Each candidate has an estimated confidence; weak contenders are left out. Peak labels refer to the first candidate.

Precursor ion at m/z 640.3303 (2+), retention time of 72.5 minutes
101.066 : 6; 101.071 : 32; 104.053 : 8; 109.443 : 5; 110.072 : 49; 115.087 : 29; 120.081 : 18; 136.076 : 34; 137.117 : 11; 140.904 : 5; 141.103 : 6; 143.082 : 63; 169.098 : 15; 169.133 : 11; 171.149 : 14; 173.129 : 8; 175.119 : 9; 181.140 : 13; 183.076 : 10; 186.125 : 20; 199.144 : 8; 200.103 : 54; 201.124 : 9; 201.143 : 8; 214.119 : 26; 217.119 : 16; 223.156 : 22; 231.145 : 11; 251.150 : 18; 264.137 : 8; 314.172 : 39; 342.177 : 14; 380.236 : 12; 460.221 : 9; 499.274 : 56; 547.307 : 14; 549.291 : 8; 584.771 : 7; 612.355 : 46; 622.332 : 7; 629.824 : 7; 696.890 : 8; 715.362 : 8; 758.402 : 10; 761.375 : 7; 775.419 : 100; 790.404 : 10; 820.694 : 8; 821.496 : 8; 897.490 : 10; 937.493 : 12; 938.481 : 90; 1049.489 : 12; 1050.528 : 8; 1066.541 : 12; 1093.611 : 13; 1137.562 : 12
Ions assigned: 181.140 [y1 +R(+6.02)], 499.274 [y4 +GNF], 612.355 [y5 +L], 775.419 [y6 +Y], 938.481 [y7 +Y], 1066.541 [y8 +Q], 143.082 [b2 +AA], 214.119 [b3 +A], 342.177 [b4 +Q], 115.087 [a2], 186.125 [a3], 200.103 [internal-AQ], 101.071 [imm(Q)], 120.081 [imm(F)], 136.076 [imm(Y)]
Suggested sequence: AAAQYYLGNFR(+6.02)
Assignment confidence: near certain, 99%
Other candidates: none in contention
PTMs: a heavy SILAC label on R11
Chemical formula: C53[13C]6H84N16O16
Calculated mass: 1278.6452 Da
Bonds covered: 7 of 10
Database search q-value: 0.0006
Observed mass: 1278.646 Da
Order not shown by the fragments: G8-F10

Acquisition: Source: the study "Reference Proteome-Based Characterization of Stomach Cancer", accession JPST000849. Sample source (organism): Homo sapiens. Recorded for this sample: strain: SNU-1; material: cells; health: stomach cancer; fraction: fraction 7. Proteolytic enzyme: trypsin. Fragmentation was carried out by HCD, with Q Exactive as the instrument.